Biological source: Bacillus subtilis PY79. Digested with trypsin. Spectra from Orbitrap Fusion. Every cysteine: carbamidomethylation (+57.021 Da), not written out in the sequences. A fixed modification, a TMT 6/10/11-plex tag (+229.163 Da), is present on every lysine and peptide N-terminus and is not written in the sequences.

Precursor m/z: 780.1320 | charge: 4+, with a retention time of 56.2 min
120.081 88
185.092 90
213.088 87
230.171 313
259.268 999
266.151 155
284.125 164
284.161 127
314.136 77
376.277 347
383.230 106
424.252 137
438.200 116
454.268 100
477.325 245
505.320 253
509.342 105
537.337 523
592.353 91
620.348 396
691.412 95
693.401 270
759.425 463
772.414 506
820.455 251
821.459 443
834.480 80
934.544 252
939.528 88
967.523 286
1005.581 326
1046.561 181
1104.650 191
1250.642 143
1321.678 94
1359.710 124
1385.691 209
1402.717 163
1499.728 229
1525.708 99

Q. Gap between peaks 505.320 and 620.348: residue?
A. With a residue mass of 115.027, aspartate (D) matches the gap of 115.028.

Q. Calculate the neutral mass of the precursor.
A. The calculation (m/z − 1.00728) × 4 returns 3116.499 Da.

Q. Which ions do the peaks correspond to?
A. y1 at 376.277; y2 at 505.320; y3 at 620.348; y5 at 834.480; y7 at 1046.561; b2 at 424.252; b3 at 537.337; b5 at 691.412; b6 at 820.455; b7 at 967.523; b10 at 1250.642; b11 at 1321.678; a3 at 509.342; a7 at 939.528; internal PGE at 284.125; internal TPD at 314.136; immonium F at 120.081; intact tag at 230.171

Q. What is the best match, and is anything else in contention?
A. HGLPGEFPADAM[Oxidation]EQASSTPDTIDEK
Match confidence: 99%

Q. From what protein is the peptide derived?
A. Ribonuclease R (rnr, O32231), residues 219 to 243.